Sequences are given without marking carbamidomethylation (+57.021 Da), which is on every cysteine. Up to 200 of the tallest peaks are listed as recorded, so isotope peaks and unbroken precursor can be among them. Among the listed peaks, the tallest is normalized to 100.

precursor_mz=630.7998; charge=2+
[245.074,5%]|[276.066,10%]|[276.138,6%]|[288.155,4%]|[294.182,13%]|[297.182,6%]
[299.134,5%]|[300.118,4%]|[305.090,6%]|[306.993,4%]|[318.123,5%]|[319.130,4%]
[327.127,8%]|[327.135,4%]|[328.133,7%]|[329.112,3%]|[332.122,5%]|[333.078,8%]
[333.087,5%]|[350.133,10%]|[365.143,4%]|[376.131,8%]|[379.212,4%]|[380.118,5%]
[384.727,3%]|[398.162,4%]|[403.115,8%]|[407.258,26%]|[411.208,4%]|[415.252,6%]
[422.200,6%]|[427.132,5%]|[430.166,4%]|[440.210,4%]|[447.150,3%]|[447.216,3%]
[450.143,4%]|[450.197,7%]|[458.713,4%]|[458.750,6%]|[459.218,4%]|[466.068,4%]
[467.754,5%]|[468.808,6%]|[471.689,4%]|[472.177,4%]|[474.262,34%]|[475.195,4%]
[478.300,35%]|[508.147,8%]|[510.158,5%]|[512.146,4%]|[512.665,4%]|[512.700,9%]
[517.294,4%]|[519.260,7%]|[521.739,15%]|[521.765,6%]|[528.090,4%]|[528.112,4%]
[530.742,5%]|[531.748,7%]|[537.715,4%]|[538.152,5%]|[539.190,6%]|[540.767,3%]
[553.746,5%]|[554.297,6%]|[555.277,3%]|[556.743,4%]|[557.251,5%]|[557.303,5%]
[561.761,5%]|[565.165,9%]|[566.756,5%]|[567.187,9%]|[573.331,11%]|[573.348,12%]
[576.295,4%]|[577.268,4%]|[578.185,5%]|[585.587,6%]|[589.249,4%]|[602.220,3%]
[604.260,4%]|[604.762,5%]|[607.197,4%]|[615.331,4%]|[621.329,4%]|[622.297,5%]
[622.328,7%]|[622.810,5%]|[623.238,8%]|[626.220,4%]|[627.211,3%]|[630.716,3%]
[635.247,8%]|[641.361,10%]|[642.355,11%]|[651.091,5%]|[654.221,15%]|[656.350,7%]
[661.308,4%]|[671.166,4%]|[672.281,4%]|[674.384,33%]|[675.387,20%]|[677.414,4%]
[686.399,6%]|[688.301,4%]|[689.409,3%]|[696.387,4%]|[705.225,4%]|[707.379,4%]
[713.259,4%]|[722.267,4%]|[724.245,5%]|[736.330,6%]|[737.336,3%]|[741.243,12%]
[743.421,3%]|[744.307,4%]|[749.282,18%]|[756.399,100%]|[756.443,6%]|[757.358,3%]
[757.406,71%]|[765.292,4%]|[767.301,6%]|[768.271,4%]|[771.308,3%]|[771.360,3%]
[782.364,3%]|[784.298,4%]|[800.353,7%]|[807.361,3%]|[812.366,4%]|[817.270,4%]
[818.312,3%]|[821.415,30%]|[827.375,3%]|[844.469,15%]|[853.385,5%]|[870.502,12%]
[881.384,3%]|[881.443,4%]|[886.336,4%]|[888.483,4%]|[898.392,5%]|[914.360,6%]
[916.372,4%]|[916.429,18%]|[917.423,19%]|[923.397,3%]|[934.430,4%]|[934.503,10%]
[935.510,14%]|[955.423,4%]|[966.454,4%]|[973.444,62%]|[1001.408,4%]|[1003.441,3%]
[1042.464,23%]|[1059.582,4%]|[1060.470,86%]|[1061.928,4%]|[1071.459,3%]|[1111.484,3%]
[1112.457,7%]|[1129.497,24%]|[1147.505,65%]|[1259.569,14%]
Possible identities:
- LSSGCDYALFK (confidence 0.99)
Elemental formula: C56H85N13O18S
Theoretical neutral mass: 1259.5856 Da
Mass error: -0.5 ppm
Intensity explained: 41%
Cleavages seen: 9 of 10
Protein: Eukaryotic translation initiation factor 4E family member 1B (EIF4E1B, F1N030)
Observed mass: 1259.585 Da
Residues whose order the peaks leave open: F10-K11
Marked peaks:
276.066 → int(CD)
288.155 → b3
294.182 → y2
305.090 → int(SGC)
333.087 → int(GCD)
350.133 → int(DYA)
407.258 → y3
450.197 → y7-NH3^2+
458.713 → y7^2+
459.218 → y7^2+ iso1
478.300 → y4
521.739 → y9-H2O^2+
530.742 → y9^2+
602.220 → b6-H2O
622.297 → precursor-NH3^2+
641.361 → y5
756.399 → y6
757.406 → y6 iso1
765.292 → b7-H2O
916.429 → y7
955.423 → y8-H2O
973.444 → y8
1042.464 → y9-H2O
1060.470 → y9
1129.497 → y10-H2O
1147.505 → y10

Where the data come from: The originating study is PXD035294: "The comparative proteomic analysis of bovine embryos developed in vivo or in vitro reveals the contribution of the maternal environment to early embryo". Biological source: Bos taurus. The study compares the proteome of bovine embryos developed in vivo (recovered from superovulated, inseminated donors) with embryos produced in vitro, to assess the maternal contribution to early development. Pools of 4 grade-1 embryos at five stages (4-6 cell, 8-12 cell, morula, compact morula, blastocyst) were analysed by label-free quantitative nanoLC-MS/MS, with 3-4 pools per origin and stage. Recorded for this sample: material: pool of 4 embryos; time: 4-6 cell stage. Proteins were digested with trypsin. Recorded on timsTOF.